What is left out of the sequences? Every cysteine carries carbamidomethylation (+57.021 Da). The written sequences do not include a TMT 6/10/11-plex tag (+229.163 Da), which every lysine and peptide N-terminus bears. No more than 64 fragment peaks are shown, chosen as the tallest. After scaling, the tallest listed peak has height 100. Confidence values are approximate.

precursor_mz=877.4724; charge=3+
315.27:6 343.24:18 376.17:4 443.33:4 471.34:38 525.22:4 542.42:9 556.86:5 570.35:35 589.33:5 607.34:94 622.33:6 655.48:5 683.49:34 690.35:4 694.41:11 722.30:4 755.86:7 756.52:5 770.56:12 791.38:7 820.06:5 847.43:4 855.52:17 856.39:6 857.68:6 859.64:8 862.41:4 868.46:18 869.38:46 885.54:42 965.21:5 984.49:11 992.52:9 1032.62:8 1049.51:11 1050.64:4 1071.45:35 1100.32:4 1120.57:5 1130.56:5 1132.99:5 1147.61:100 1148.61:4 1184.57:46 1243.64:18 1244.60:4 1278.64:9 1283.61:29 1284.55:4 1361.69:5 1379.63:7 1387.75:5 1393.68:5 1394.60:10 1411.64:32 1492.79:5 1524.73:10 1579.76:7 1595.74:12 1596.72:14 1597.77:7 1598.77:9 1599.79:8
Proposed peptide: M(+15.99)YFTQTLLPGLAGPSGEM(+15.99)VK - 90%
Elemental formula: C113[13C]8H194N24[15N]2O34S2 | Explained intensity: 17% | Bonds covered: 7 of 19 | Protein: DNA mismatch repair protein Mlh1 (MLH1, P40692) | Organism: Homo sapiens | Measured neutral mass: 2629.395 Da
Peak identities: y8 2+ 525.22, y3 622.33, b10-H2O 2+ 690.35, y12 2+ 694.41, b11 2+ 755.86, b4-H2O 770.56, b13 2+ 820.06, b14-H2O 2+ 859.64, b14 2+ 868.46, y7 992.52, y8-NH3 1032.62, y8 1049.51, y8 M+1 1050.64, y9 1120.57, b7 1130.56, b8 1243.64, b8 M+1 1244.60, b10-H2O 1379.63, y12 1387.75, b11-H2O 1492.79

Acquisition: The sample is from Homo sapiens. Sample details: run type: fraction series; strain: Jurkat; material: cells; health: T-cell acute lymphoblastic leukemia cell line; time: 4 hours; tmt channels: vehicle (DMSO) x3, ALV1 1 µM, ALV2 1 µM; fraction: 2. Digested with trypsin. These are CID spectra acquired on Orbitrap Fusion Lumos. Fragments were measured at unit resolution, so match them within 0.5 m/z.